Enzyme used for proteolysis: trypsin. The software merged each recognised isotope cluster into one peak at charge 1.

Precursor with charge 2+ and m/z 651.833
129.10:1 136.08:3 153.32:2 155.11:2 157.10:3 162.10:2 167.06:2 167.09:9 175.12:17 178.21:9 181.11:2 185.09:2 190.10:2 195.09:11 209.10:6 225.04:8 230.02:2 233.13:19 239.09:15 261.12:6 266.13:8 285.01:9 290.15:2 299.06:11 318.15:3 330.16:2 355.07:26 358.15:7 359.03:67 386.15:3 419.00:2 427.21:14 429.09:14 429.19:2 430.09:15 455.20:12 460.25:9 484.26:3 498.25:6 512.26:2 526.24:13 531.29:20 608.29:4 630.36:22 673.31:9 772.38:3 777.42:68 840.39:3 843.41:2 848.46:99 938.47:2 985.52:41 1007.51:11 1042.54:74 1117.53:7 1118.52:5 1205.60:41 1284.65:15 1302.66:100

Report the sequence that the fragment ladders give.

Precursor (2+) at m/z 651.833: neutral mass 1301.651 Da.

For the y series, read from the C-terminus and start from water plus a proton (19.018):
y1 175.12: +156.10 = R
y2 290.15: +115.03 = D
y4 460.25: +170.10 = perhaps A + V, or G + L/I (order unknown)
y5 531.29: +71.04 = A
y6 630.36: +99.07 = V
y7 777.42: +147.06 = F
y8 848.46: +71.04 = A
y9 985.52: +137.06 = H
y10 1042.54: +57.02 = G
y11 1205.60: +163.06 = Y
Intact peptide (MH+) less the final y ion: 97.06 = P

b ladder, starting at 1.007 for a proton, read from the N-terminus:
b2 261.12: +260.11 = perhaps L/I + M(+15.99), or P + Y (order unknown)
b3 318.15: +57.03 = G
b4 455.20: +137.05 = H
b5 526.24: +71.04 = A
b6 673.31: +147.07 = F
b7 772.38: +99.07 = V
b8 843.41: +71.03 = A

These steps get as far as PYGHAFVA[170.10 Da]DR, leaving the gaps open.

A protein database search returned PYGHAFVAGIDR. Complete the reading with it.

GI weighs 170.106, for the gap of 170.10.
Its calculated mass is 1301.652 Da, and the precursor gives 1301.651.

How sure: near certain
Peaks accounted for:
- precursor, 1302.66
- y8, 848.46
- y10, 1042.54
- y7, 777.42
- y9, 985.52
- y11, 1205.60
- y6, 630.36
- y5, 531.29
- a2, 233.13
- y1, 175.12
- a4, 427.21
- b5, 526.24
- b4, 455.20
- int. GH, 195.09
- y4, 460.25
- int. GH-CO, 167.09
- b6, 673.31
- int. GHA, 266.13
- int. YGH, 358.15
- int. HA, 209.10
- b2, 261.12
- a5, 498.25
- b7, 772.38
- imm(Y), 136.08
- y9-H2O²⁺, 484.26
- b3, 318.15
- b8, 843.41
- int. YGHA, 429.19
- int. HA-CO, 181.11
- y2, 290.15